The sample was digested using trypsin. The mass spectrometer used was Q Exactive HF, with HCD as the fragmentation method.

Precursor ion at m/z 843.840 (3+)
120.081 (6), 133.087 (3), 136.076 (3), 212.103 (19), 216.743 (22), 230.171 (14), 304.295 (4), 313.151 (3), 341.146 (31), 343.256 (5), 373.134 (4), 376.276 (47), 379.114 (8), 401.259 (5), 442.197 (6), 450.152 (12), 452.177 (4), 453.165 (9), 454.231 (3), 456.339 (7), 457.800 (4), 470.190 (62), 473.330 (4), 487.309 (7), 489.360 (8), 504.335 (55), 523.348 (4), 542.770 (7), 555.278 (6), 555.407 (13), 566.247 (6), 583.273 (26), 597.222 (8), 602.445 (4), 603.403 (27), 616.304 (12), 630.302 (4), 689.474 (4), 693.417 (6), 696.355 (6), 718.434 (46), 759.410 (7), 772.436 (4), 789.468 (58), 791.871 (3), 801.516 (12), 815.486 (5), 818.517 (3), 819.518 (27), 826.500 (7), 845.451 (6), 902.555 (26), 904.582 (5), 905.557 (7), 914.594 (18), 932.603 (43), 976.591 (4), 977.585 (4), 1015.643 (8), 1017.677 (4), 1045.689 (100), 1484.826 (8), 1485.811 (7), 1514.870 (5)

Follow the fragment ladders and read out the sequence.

The precursor at m/z 843.840 with charge 3+ has a neutral mass of 2528.498 Da.

y ions, from the C-terminus, starting at water plus a proton (19.018):
y1 376.276: +357.258 = K(+229.16)
y2 504.335: +128.059 = Q
y3 603.403: +99.068 = V
y4 718.434: +115.031 = D
y5 789.468: +71.034 = A
y6 902.555: +113.087 = L/I
y7 1015.643: +113.088 = L/I
y? 1484.826: +469.183 = a gap (residues unknown)
From: last y ion; to: whole peptide (MH+); difference: 1044.68 = a gap (residues unknown)

b ladder as read from the N-terminus, with a proton (1.007) as the base:
b1 343.256: +342.249 = L/I with the terminal +229.16
b2 456.339: +113.083 = L/I
b3 555.407: +99.068 = V
b5 819.518: +264.111 = a gap that fits T + Y (order open)
b6 932.603: +113.085 = L/I
b7 1045.689: +113.086 = L/I
b? 1514.870: +469.181 = a gap (residues unknown)

The steps fix (+229.16)-LLV[gap 264.111]LL[gap 469.181]LLADVQK(+229.16), where a mass stands for residues that they leave open. I and L are not distinguished.

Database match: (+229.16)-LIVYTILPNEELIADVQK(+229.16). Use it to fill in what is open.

The gap of 264.111 is YT, calculated 264.111.
The gap of 469.181 is PNEE, calculated 469.181.
Peptide mass: 2528.487 Da (calculated).

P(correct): 0.99
Interpreted peaks: y1 376.276, y2 504.335, y3 603.403, y4 718.434, y5 789.468, y6 902.555, y7 1015.643, y11 1484.826, b1 343.256, b2 456.339, b3 555.407, b5 819.518, b6 932.603, b7 1045.689, b11 1514.870, y2-NH3 487.309, y5-NH3 772.436, b5-H2O 801.516, b6-H2O 914.594, int. PN 212.103, int. PNE 341.146, int. NEE 373.134, int. LPNE 454.231, int. PNEE 470.190, int. PNEEL 583.273, int. PNEELI 696.355, immonium Y 136.076, cleaved tag 230.171